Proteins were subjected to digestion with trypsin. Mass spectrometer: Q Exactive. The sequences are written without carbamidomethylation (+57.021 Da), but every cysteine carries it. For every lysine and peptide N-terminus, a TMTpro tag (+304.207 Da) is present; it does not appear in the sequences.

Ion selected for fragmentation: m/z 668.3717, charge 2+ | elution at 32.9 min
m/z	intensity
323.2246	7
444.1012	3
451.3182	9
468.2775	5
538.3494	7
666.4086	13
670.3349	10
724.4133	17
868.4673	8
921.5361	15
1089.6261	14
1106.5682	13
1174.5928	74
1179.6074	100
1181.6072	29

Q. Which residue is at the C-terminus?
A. K = lysine.

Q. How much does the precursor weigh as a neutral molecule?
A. 1334.729 Da, which is the difference m/z − 1.00728 multiplied by 2.

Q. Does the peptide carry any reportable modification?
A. No, there is none to report.

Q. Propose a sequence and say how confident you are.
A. YSDGASK
Conf.: 99%
Alternatives: none

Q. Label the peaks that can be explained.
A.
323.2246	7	unassigned
444.1012	3	unassigned
451.3182	9	y1
468.2775	5	b1
538.3494	7	y2
666.4086	13	y4
670.3349	10	b3
724.4133	17	unassigned
868.4673	8	y6
921.5361	15	unassigned
1089.6261	14	unassigned
1106.5682	13	unassigned
1174.5928	74	unassigned
1179.6074	100	unassigned
1181.6072	29	unassigned